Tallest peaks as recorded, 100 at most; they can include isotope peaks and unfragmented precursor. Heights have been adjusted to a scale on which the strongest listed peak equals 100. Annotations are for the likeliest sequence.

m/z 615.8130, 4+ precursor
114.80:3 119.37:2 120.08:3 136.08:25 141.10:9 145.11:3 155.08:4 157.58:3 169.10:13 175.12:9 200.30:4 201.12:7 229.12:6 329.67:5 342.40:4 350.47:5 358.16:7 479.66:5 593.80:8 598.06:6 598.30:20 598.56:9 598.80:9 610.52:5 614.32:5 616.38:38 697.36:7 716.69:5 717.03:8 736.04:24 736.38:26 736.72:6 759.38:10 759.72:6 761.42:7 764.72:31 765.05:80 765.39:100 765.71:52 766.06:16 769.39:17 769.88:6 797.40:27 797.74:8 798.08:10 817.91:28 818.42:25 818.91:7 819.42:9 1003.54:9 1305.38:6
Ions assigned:
175.12 → y1
697.36 → y11^2+
769.39 → y13^2+
817.91 → y14^2+
716.69 → y18^3+
764.72 → y20^3+
598.06 → y21^4+
169.10 → b2
329.67 → y5-H2O^2+
141.10 → a2
120.08 → imm. F
136.08 → imm. Y
769.88 → y13^2+ isotope
818.42 → y14^2+ isotope
818.91 → y14^2+ 2nd isotope
819.42 → y14^2+ 3rd isotope
First choice: APSGPRYPPGSSQAFRQEMLQR
Reliability: strong, 90%
Other possibilities: -
Bonds covered: 7 of 21; From protein: Beta-1,4-galactosyltransferase 3 (B4GALT3, O60512); Location: 351-372; Taxon: Homo sapiens; Measured neutral mass: 2459.223 Da; Order not shown by the fragments: S3-G4, P5-P8, G10-S11, S12-Q21

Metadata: Taxonomy: Homo sapiens. Proteolysis was carried out with trypsin. Fragmentation type: HCD.